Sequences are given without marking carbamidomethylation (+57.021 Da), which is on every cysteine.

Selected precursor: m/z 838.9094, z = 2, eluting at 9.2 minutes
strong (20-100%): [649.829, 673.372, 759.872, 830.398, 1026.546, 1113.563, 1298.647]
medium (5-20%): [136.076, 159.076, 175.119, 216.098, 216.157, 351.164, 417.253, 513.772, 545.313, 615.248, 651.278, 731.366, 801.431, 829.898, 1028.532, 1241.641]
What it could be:
1. SAGYGQSPQQQQNKR (high, 99%)
PTMs: none
Elemental formula: C68H109N25O25
Calculated mass: 1675.8026 Da
Precursor error: +1.0 ppm
Explained intensity: 92%
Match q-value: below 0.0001
Source protein: Uncharacterized protein (A0A7M7LJU2)
Protein's organism: Nasonia vitripennis
Measured neutral mass: 1675.804 Da
Order not shown by the fragments: S1-A2, P8-Q9, N13-K14
Ions assigned:
* 136.076 = imm(Y)
* 159.076 = b2
* 175.119 = y1
* 216.098 = b3
* 417.253 = y3
* 513.772 = y8++
* 545.313 = y4
* 649.829 = y11++
* 651.278 = b7
* 673.372 = y5
* 731.366 = y12++
* 759.872 = y13++
* 801.431 = y6
* 829.898 = precursor-H2O++
* 830.398 = precursor-NH3++
* 1026.546 = y8
* 1113.563 = y9
* 1241.641 = y10
* 1298.647 = y11

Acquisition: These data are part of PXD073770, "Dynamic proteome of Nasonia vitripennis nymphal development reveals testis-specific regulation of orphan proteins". The origin of the sample is Nasonia vitripennis. Digestion protease: trypsin. Spectrometer: Q Exactive HF.